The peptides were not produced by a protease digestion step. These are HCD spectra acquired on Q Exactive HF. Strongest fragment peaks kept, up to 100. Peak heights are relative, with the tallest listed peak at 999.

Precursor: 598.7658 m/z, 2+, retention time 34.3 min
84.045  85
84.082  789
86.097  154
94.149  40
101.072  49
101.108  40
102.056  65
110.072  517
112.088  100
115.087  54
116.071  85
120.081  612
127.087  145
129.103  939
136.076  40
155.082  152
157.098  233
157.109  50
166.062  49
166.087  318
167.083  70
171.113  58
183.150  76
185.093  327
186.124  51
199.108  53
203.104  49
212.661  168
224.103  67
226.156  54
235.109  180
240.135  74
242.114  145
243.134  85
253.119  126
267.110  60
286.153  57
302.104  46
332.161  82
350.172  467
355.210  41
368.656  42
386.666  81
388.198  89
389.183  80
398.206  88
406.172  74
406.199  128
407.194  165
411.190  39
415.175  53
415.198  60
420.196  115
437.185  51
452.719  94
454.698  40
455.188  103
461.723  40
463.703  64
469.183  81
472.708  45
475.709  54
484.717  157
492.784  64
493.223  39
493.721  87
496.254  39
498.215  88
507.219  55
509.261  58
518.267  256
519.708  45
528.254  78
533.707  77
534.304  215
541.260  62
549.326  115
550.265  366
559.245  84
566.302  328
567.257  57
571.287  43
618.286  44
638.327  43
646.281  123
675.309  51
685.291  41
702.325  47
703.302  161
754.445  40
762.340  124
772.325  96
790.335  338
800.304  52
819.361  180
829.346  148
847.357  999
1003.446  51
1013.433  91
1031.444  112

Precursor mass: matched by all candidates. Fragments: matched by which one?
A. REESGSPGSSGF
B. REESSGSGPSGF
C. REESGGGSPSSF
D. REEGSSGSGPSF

REEGSSGSGPSF, listed as D. Matching b and y ions: 6 for A, 7 for B, 7 for C and 13 for D.

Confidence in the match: secure
Ion assignments: immonium E-H2O = 84.045; immonium E = 102.056; immonium R-NH3 = 112.088; immonium F = 120.081; y1 = 166.087; int. SGP-H2O = 224.103; y2-H2O = 235.109; int. SGP = 242.114; y2 = 253.119; b2 = 286.153; y3-H2O = 332.161; y3 = 350.172; b8-H2O^2 = 386.666; y4-H2O = 389.183; y4 = 407.194; b9-H2O^2 = 415.175; b3 = 415.198; b4-NH3 = 455.188; b10-H2O^2 = 463.703; b10^2 = 472.708; b11-H2O^2 = 507.219; b5 = 559.245; a6 = 618.286; b6 = 646.281; a7 = 675.309; b7-H2O = 685.291; b7 = 703.302; a8 = 762.340; b8-H2O = 772.325; b8 = 790.335; a9 = 819.361; b9-H2O = 829.346; b9 = 847.357; a11 = 1003.446; b11-H2O = 1013.433; b11 = 1031.444